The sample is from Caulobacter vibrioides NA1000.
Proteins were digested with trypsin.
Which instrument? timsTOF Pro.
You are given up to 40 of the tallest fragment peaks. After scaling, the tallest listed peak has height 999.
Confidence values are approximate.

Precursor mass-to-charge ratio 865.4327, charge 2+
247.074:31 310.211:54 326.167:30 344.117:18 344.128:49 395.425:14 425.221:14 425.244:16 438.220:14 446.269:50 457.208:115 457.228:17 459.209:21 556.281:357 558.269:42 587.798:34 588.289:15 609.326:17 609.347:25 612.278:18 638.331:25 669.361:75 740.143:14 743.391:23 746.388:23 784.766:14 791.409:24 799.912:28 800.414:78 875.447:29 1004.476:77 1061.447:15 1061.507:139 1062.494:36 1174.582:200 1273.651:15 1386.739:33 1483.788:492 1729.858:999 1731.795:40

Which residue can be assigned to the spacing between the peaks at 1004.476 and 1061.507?
The peaks are 57.031 apart, matching glycine (G) with residue mass 57.021.

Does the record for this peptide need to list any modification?
No, none to report.

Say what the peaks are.
446.269,y4
609.326,y5
746.388,y6
875.447,y7
438.220,y7^2+
1004.476,y8
1061.507,y9
1174.582,y10
587.798,y10^2+
1273.651,y11
1386.739,y12
1483.788,y13
799.912,y14^2+
247.074,b2
344.128,b3
457.208,b4
556.281,b5
669.361,b6
791.409,y14-NH3^2+
1729.858,precursor
310.211,int. PLV

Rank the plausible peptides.
MDPLVIGEEHYTVAR (0.99)

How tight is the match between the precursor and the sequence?
Error +0.2 ppm vs. calculated m/z 865.4325.